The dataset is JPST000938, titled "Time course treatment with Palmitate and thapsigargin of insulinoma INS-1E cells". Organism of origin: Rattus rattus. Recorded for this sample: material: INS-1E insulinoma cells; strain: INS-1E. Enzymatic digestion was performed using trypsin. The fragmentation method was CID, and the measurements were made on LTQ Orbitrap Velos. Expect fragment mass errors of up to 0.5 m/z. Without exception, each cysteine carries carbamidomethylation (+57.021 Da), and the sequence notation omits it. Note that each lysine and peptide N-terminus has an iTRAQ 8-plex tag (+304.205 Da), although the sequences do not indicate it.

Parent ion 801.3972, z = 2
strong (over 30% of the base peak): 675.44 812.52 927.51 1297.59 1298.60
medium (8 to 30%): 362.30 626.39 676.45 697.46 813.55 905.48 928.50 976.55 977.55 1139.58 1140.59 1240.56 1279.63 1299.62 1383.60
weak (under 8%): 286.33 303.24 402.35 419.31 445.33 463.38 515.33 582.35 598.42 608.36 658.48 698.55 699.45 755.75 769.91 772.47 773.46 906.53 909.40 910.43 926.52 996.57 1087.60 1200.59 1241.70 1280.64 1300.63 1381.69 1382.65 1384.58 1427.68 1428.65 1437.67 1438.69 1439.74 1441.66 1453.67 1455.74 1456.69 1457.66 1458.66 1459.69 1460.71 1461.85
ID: GTYADDCLVQR [99%]
PTMs: only the fixed ones; Precursor error: -1.5 ppm; Cleavages seen: 10 of 10; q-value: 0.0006; Precursor neutral mass: 1600.780 Da
Annotated peaks:
m/z 303.24: y2
m/z 362.30: b1
m/z 402.35: y3
m/z 445.33: b2-H2O
m/z 463.38: b2
m/z 515.33: y4
m/z 598.42: a3
m/z 608.36: b3-H2O
m/z 626.39: b3
m/z 658.48: y5-NH3
m/z 675.44: y5
m/z 676.45: y5 13C
m/z 697.46: b4
m/z 698.55: b4 13C
m/z 772.47: y6-H2O
m/z 773.46: y6-NH3
m/z 812.52: b5
m/z 813.55: b5 13C
m/z 905.48: y7
m/z 906.53: y7 13C
m/z 909.40: b6-H2O
m/z 910.43: b6-H2O 13C
m/z 927.51: b6
m/z 928.50: b6 13C
m/z 976.55: y8
m/z 977.55: y8 13C
m/z 1087.60: b7
m/z 1139.58: y9
m/z 1140.59: y9 13C
m/z 1200.59: b8
m/z 1240.56: y10
m/z 1241.70: y10 13C
m/z 1427.68: b10
m/z 1428.65: b10 13C